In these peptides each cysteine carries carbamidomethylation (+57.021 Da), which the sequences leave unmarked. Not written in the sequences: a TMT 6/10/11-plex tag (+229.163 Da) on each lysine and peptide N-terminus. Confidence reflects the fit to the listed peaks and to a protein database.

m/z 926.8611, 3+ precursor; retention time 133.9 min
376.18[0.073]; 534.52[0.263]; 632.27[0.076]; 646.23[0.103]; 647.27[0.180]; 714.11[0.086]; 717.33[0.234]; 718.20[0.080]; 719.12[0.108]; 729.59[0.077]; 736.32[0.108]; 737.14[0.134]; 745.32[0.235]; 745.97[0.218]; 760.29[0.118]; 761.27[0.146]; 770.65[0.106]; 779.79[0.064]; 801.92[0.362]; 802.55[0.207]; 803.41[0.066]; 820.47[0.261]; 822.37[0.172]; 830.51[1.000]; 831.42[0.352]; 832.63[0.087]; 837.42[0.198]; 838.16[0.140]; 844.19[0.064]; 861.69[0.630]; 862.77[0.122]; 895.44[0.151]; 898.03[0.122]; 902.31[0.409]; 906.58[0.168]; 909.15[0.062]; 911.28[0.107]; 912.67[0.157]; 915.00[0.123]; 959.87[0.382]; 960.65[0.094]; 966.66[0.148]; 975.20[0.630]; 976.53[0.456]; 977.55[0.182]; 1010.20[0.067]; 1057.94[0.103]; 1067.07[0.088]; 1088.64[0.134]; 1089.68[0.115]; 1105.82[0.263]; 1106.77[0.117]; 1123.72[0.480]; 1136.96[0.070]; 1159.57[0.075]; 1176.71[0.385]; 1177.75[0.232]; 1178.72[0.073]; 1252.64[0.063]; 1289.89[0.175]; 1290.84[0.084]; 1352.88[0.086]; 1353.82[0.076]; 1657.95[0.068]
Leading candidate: DTSLALPPLNTHLAEN(deam)TILGTK (0.98)
Modifications: deamidation on N16 | Elemental formula: C118[13C]8H210N28[15N]2O39 | Calculated mass: 2777.5581 Da | Precursor error: +1.2 ppm | Explained intensity: 70% | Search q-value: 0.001 | Protein's organism: Paratrimastix pyriformis | Measured neutral mass: 2777.561 Da | Order not shown by the fragments: D1-S3, P7-T11, G20-T21
Peak labels: b6 at 830.51, y16^2 at 975.20, y6 at 861.69, y19^2 at 1123.72, y7 at 976.53, b15^2 at 902.31, y9 at 1176.71, b16^2 at 959.87, b13^2 at 801.92, b6+i at 831.42, y8 at 1105.82, y3 at 534.52, b12^2 at 745.32, b5 at 717.33, y9+i at 1177.75, b14^2 at 837.42, y7+i at 977.55, y4 at 647.27, y10 at 1289.89, y8-NH3 at 1088.64, y6+i at 862.77, y8+i at 1106.77, y8-NH3+i at 1089.68, b4 at 646.23, y18^2 or b18^2 at 1067.07, y11^2 at 714.11, b11 at 1352.88, y10+i at 1290.84, b5+i at 718.20, b11+i at 1353.82, y9-NH3 at 1159.57, y1 at 376.18, b17^2 at 1010.20

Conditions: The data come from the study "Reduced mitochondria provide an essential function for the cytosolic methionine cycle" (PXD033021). The sample analysed here came from Paratrimastix pyriformis. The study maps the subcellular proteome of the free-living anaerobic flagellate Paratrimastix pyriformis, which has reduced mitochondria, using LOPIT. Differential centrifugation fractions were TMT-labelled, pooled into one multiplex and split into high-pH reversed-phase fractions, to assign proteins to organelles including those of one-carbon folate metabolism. Sample details: material: cells; tmt channels: differential centrifugation subcellular fractions (LOPIT). Proteins were digested with trypsin. Instrument: Orbitrap Fusion; fragmentation: CID. The fragment scans are low resolution (about ±0.5 m/z).